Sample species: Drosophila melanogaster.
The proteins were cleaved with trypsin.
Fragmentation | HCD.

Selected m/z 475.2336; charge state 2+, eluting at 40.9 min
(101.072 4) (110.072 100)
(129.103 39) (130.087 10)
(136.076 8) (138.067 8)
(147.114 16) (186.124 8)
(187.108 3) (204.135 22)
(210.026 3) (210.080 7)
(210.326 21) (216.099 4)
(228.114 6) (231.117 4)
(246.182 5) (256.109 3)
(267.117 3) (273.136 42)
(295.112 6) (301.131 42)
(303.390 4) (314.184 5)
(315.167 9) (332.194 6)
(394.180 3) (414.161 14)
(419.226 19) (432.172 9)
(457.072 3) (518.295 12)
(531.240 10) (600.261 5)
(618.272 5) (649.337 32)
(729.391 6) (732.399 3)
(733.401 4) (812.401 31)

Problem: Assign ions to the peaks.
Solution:
147.114 → y1
204.135 → y2
332.194 → y3
419.226 → y4
518.295 → y5
649.337 → y6
812.401 → y7
301.131 → b2
432.172 → b3
531.240 → b4
618.272 → b5
129.103 → y1-H2O
130.087 → y1-NH3
186.124 → y2-H2O
187.108 → y2-NH3
314.184 → y3-H2O
315.167 → y3-NH3
414.161 → b3-H2O
600.261 → b5-H2O
273.136 → a2
216.099 → int SQ
231.117 → int MV
267.117 → int YM-CO
295.112 → int YM
394.180 → int YMV
101.072 → Imm-Q
110.072 → Imm-H
136.076 → Imm-Y

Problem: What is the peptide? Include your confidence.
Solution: HYMVSQGK - firm, 99%

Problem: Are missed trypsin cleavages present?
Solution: Zero missed sites.

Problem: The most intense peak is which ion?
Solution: m/z 110.072 is Imm-H: the immonium ion of histidine.

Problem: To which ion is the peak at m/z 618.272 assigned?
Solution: m/z 618.272 is assigned as b5, that is, the first 5 residues (HYMVS), charge 1+.

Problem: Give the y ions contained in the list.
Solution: y1, y2, y3, y4, y5, y6 and y7.